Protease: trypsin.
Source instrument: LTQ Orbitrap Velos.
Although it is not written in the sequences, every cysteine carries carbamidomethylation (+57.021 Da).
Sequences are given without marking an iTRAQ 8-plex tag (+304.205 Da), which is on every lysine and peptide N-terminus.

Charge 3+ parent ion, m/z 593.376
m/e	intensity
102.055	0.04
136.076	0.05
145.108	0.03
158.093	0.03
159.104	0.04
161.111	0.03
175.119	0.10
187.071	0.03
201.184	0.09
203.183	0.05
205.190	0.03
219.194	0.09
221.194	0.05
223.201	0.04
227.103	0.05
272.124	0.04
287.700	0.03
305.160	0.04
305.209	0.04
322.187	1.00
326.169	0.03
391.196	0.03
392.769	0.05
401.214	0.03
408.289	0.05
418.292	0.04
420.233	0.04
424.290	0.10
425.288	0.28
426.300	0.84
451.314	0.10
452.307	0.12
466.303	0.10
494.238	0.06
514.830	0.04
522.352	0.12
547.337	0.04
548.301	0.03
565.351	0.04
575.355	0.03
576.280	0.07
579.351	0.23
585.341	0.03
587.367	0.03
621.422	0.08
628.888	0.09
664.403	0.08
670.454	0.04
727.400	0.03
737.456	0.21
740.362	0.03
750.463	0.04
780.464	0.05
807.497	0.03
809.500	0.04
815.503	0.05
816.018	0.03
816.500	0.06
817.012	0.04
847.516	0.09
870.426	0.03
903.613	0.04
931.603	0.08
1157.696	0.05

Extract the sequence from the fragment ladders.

The precursor has m/z 593.376 and charge 3+, which gives a neutral mass of 1777.106 Da.

The y ladder begins at 19.018 (water plus a proton) and is read from the C-terminus:
y1 451.314: +432.296 = K(+304.21)
y2 522.352: +71.038 = A
y3 621.422: +99.070 = V
y4 750.463: +129.041 = E
y5 847.516: +97.053 = P
Step from the last y ion to MH+: 930.60 = a gap, left open

Reading from the N-terminal end, the b series starts at a proton (1.007):
b1 418.292: +417.285 = L/I with the terminal +304.21
b? 931.603: +513.311 = a gap, left open
b? 1157.696: +226.093 = a mass that would fit E + P
Remainder from the last b ion to MH+ minus water: 602.41 = a gap, left open

Together the steps give L<513.311>PEVAK, with each open stretch written as its mass. L is written for L/I.

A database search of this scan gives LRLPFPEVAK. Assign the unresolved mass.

- RLPF: calculated 513.306, observed 513.311
Peptide mass: 1777.108 Da (calculated).

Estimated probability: 99%
Marked peaks: 451.314: y1, 522.352: y2, 621.422: y3, 750.463: y4, 847.516: y5, 418.292: b1, 287.700: b2(2+), 392.769: b4(2+), 931.603: b5, 466.303: b5(2+), 514.830: b6(2+), 1157.696: b7, 579.351: b7(2+), 628.888: b8(2+), 664.403: b9(2+), 670.454: b3-NH3, 587.367: precursor-H2O(3+), 326.169: PEV internal, 102.055: Imm-E, 305.209: cleaved tag